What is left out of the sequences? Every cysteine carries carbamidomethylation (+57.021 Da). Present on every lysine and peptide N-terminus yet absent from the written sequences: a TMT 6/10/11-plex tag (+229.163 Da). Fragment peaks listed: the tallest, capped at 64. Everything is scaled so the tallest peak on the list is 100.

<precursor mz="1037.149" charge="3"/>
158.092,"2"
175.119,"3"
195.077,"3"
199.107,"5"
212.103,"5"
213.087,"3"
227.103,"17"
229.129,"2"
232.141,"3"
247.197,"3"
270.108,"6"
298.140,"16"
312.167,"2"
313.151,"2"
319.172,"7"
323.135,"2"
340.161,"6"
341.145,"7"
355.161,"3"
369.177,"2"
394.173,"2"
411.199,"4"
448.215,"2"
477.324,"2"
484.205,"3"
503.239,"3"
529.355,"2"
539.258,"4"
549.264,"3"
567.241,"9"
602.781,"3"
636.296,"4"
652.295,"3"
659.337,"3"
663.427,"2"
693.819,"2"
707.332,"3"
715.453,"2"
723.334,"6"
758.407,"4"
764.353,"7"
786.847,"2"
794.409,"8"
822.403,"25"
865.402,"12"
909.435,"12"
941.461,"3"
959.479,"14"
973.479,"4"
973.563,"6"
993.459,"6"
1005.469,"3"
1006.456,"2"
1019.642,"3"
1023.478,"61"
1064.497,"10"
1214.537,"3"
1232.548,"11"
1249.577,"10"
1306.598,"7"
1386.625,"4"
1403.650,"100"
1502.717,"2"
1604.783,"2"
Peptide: W[+31.9898]M[+15.9949]QVSNPEAGETVPGGQAQTGASTESGR
Posterior probability: 90%
Lower-ranked matches: -
Chemical formula: C124[13C]4H202N37[15N]O50S; Intensity explained: 85%; Bond coverage: 19 of 27; Protein match: Cornulin (CRNN, Q9UBG3); Residues the ladder does not order: W1-Q3, P7-E8, A9-T12, G15-Q17
Annotation:
| m/z | ion |
|---|---|
| 158.092 | y1-NH3 |
| 175.119 | y1 |
| 199.107 | internal-PE-CO |
| 212.103 | internal-NP |
| 227.103 | internal-PE |
| 232.141 | y2 |
| 298.140 | internal-PEA |
| 319.172 | y3 |
| 323.135 | internal-NPE-H2O |
| 340.161 | internal-PGGQ |
| 341.145 | internal-NPE |
| 355.161 | internal-PEAG |
| 411.199 | internal-PGGQA |
| 448.215 | y4 |
| 484.205 | internal-PEAGE |
| 539.258 | internal-PGGQAQ |
| 549.264 | y5 |
| 636.296 | y6 |
| 659.337 | b3-CH4SO |
| 693.819 | y15-NH3 2+ |
| 707.332 | y7 |
| 723.334 | b3 |
| 758.407 | b4-CH4SO |
| 764.353 | y8 |
| 794.409 | a4 |
| 822.403 | b4 |
| 865.402 | y9 |
| 909.435 | b5 |
| 959.479 | b6-CH4SO |
| 993.459 | y10 |
| 1005.469 | b6-H2O |
| 1006.456 | b6-NH3 |
| 1023.478 | b6 |
| 1064.497 | y11 |
| 1232.548 | b8-NH3 |
| 1249.577 | b8 |
| 1306.598 | y14 |
| 1386.625 | y15-NH3 |
| 1403.650 | y15 |
| 1502.717 | y16 |

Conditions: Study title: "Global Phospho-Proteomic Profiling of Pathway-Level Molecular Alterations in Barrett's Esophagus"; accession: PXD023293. Biological source: Homo sapiens. Experimental condition: material: esophageal biopsy; multiplexed: Barrett's esophagus, paired adjacent normal and non-Barrett's control biopsies. Digestion enzyme: trypsin. Recorded on Q Exactive HF-X. Peaks come from MaxQuant's processed lists, in which most multiply charged fragments are given as 1+.